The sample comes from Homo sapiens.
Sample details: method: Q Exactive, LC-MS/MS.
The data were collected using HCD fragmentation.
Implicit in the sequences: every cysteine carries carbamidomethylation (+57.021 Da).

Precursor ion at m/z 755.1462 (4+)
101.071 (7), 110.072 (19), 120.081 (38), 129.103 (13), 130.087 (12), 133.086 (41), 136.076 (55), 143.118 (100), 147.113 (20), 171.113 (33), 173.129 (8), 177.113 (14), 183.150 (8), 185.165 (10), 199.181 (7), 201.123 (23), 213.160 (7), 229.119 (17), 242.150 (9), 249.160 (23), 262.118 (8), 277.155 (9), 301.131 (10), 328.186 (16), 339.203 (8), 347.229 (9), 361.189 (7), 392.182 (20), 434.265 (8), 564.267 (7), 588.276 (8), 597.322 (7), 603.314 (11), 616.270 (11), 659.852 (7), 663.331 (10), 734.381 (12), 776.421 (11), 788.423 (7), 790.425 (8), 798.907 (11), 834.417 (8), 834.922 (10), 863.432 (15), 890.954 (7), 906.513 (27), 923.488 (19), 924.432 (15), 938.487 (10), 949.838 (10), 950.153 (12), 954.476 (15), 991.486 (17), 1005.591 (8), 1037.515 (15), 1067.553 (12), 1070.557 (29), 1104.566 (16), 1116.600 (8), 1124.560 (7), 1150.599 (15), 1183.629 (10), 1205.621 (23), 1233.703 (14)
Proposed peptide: GLSDLYHPIQILADYLTLQEHYSSLK
How sure: firm
Matched intensity: 59%
Bonds covered: 17 of 25
Taxon: Homo sapiens
Fragment matches:
101.071  immonium Q
110.072  immonium H
129.103  y1-H2O
130.087  y1-NH3
136.076  immonium Y
143.118  a2
147.113  y1
171.113  b2
173.129  int LS-CO
201.123  int LS
229.119  int DL
242.150  int IQ
249.160  int LY-CO
277.155  int LY
301.131  int YH
339.203  int PIQ
347.229  y3
392.182  int DLY
434.265  y4
597.322  y5
603.314  y10++
659.852  y11++
734.381  y6
790.425  y20+++
798.907  y13++
834.417  y14++
834.922  y14++ M+1
863.432  y7
890.954  y15++
938.487  y16-H2O++
949.838  y24+++
991.486  y8
1104.566  y9
1116.600  y19++
1124.560  b10
1205.621  y10